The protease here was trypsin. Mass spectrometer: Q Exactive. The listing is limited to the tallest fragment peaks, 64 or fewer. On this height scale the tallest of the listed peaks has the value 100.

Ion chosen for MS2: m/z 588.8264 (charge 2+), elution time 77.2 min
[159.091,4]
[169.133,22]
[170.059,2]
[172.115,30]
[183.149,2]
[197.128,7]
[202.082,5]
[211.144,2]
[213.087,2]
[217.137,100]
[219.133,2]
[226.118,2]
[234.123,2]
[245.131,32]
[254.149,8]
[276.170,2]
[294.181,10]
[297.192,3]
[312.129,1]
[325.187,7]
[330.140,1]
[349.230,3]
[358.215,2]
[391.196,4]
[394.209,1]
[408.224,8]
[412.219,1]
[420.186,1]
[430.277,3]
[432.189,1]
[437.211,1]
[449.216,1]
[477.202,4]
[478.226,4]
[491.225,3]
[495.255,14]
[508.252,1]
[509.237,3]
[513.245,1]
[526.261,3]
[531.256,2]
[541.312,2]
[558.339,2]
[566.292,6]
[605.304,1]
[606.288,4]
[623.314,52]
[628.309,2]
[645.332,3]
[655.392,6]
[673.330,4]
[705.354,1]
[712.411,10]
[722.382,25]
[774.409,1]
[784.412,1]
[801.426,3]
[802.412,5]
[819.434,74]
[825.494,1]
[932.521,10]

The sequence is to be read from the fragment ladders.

Given a precursor m/z of 588.8264 and a charge of 2+, the neutral mass equals 1175.638 Da.

y series from the C-terminal end, starting value H2O + H+ (19.018):
y2 294.181: +275.163 = possibly F + K
y3 408.224: +114.043 = N
y4 495.255: +87.031 = S
y5 566.292: +71.037 = A
y6 623.314: +57.022 = G
y7 722.382: +99.068 = V
y8 819.434: +97.052 = P
y9 932.521: +113.087 = L/I
The whole peptide (MH+) lies 244.12 above the last y ion, matching possibly F + P, or L/I + M

Here is the b series, read from the N-terminus and starting from a proton (1.007):
b2 245.131: +244.124 = possibly F + P, or L/I + M
b3 358.215: +113.084 = L/I

Reading, N- to C-terminus: <gap 244.124>LPVGASN<gap 275.163> (unresolved stretches are given as masses). Mass does not tell L from I, so L stands for either.

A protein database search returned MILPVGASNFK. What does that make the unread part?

244.124 Da is MI, whose residues add up to 244.125.
275.163 Da is FK, whose residues add up to 275.163.
Its calculated mass is 1175.637 Da, and the precursor gives 1175.638.

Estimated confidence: 0.99
Identified fragments: 217.14 [a2]; 819.43 [y8]; 623.31 [y6]; 245.13 [b2]; 722.38 [y7]; 169.13 [PV-CO internal]; 495.26 [y4]; 932.52 [y9]; 294.18 [y2]; 408.22 [y3]; 254.15 [PVG internal]; 197.13 [PV internal]; 325.19 [PVGA internal]; 566.29 [y5]; 802.41 [y8-NH3]; 202.08 [SN internal]; 391.20 [y3-NH3]; 606.29 [y6-NH3]; 478.23 [y4-NH3]; 801.43 [y8-H2O]; 526.26 [PVGASN internal]; 183.15 [LP-CO internal]; 358.22 [b3]; 211.14 [LP internal]; 276.17 [y2-H2O]; 605.30 [y6-H2O]; 412.22 [PVGAS internal]; 420.19 [ASNF internal]; 330.14 [GASN internal]; 705.35 [y7-NH3]